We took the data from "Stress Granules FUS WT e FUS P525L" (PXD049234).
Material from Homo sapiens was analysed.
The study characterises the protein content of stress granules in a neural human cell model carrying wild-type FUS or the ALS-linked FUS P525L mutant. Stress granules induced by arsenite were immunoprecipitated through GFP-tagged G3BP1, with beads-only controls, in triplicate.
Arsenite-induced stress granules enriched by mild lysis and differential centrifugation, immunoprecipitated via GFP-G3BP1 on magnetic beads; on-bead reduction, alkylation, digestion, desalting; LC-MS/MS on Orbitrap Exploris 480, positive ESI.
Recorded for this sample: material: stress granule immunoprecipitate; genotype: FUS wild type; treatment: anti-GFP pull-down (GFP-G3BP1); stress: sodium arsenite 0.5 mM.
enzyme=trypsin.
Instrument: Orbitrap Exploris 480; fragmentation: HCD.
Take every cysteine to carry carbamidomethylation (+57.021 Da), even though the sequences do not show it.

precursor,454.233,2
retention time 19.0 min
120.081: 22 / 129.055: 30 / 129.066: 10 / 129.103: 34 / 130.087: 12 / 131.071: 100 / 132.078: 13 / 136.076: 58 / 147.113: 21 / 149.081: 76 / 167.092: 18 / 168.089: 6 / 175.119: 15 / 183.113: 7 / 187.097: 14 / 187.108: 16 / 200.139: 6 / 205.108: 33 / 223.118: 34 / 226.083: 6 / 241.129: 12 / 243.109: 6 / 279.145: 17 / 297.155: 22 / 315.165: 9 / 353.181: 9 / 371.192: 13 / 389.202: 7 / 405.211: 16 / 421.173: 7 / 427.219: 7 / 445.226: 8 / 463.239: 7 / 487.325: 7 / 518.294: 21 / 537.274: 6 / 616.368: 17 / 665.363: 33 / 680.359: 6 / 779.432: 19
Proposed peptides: {"NQFLTER": "90%"}
Mods: none
Theoretical neutral mass: 906.4559 Da
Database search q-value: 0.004
Protein: Centriolin (CNTRL, Q7Z7A1)
Residues: 2060-2066
Species: Homo sapiens
Measured neutral mass: 906.451 Da
Order not shown by the fragments: N1-Q2, T5-E6
Explained peaks: y5 = 665.363, immonium F = 120.081, y4 = 518.294, y3 = 405.211, y1 = 175.119, parent-18^2+ = 445.226, b2-17 = 226.083, b2 = 243.109